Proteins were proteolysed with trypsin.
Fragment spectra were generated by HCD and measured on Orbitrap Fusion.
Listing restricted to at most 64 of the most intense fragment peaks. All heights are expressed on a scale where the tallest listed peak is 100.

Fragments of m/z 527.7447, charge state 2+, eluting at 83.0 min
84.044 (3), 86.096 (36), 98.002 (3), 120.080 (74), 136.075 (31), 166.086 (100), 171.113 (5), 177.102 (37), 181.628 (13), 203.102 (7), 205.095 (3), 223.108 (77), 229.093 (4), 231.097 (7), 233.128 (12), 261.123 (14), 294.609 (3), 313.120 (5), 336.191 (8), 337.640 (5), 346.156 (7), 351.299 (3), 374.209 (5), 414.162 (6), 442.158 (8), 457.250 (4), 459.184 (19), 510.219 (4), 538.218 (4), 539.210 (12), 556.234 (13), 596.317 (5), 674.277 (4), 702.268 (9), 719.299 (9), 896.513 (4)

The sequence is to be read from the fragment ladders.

A neutral mass of 1053.475 Da follows from the precursor at m/z 527.7447 with charge 2+.

y series, C-terminal residue first, counted from water plus a proton (19.018):
y1 166.086: +147.068 = F
y2 223.108: +57.022 = G
y3 336.191: +113.083 = L/I
Step from the final y ion to the whole peptide (MH+): 718.29 = an unassigned stretch

Series: b; read from: N-terminus; start: a proton (1.007):
b2 231.097: +230.090 = a gap (could be E + T, or M + V, in either order)
b4 459.184: +228.087 = a gap (could be M + P, or N + N, in either order)
b5 556.234: +97.050 = P
b6 719.299: +163.065 = Y
Spacing between the final b ion and MH+ minus water: 317.17 = an unassigned stretch

That gives [230.090 Da][228.087 Da]PYLGF; these steps do not settle the rest. L = Leu or Ile.

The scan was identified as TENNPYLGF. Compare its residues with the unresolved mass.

- TE: calculated 230.090, observed 230.090
- NN: calculated 228.086, observed 228.087
The whole peptide comes to 1053.477 Da, against 1053.475 measured.

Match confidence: confident
Peak labels: imm E-H2O 84.04, imm L/I 86.10, imm F 120.08, imm Y 136.08, y1 166.09, int. LG 171.11, a2 203.10, y2 223.11, int. NN 229.09, b2 231.10, int. PY-CO 233.13, int. PY 261.12, y3 336.19, int. PYL 374.21, b4-NH3 442.16, b4 459.18, b5-NH3 539.21, b5 556.23, b6-NH3 702.27, b6 719.30